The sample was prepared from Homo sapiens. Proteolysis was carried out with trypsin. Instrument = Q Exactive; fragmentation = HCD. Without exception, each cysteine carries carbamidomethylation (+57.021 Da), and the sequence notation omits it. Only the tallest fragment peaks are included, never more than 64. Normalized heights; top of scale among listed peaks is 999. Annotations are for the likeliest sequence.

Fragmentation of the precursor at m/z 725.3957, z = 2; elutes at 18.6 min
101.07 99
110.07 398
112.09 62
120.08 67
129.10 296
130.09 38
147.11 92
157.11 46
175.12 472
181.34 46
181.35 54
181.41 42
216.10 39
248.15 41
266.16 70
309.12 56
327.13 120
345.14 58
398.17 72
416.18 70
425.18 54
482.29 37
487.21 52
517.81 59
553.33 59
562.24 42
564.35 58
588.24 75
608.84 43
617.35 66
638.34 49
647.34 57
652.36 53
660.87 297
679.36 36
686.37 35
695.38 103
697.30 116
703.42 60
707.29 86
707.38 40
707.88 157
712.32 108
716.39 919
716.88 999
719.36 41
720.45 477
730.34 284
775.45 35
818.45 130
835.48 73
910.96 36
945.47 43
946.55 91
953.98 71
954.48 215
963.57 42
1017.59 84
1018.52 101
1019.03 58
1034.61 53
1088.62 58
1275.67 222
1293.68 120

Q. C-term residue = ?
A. R, arginine.

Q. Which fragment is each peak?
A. y1 +R 175.12; y5 720.45; y6 +D 835.48; y7 +K 963.57; y7++ 482.29; y8 +A 1034.61; y8++ 517.81; y9++ +A 553.33; y10++ +Q 617.35; y11++ +S 660.87; b3 +ESQ 345.14; b4 +A 416.18; b5 +A 487.21; b7 +KD 730.34; b11 1275.67; b11++ 638.34; y1-H2O 157.11; y5-NH3 703.42; y6-NH3 818.45; y7-NH3 946.55; y8-NH3 1017.59; y9-NH3 1088.62; y10-NH3++ 608.84; y11-NH3++ 652.36; b3-H2O 327.13; b4-H2O 398.17; b7-H2O 712.32; precursor-H2O++ 716.39; precursor-NH3++ 716.88; int. SQ 216.10; imm. Q 101.07; imm. R-NH3 112.09

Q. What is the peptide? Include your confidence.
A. ESQAAKDLLYRR
Confidence: 0.99

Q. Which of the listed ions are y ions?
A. y1, y5, y6, y7, y8, y9, y10 and y11.

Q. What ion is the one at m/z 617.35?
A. Peak at m/z 617.35, assigned y10++: the last 10 residues (QAAKDLLYRR), charge 2+.

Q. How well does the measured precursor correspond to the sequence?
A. The error is +2.3 ppm, given a calculated m/z of 725.3941.

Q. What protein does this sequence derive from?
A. Sorting nexin-6 (SNX6, Q9UNH7), residues 302 to 313.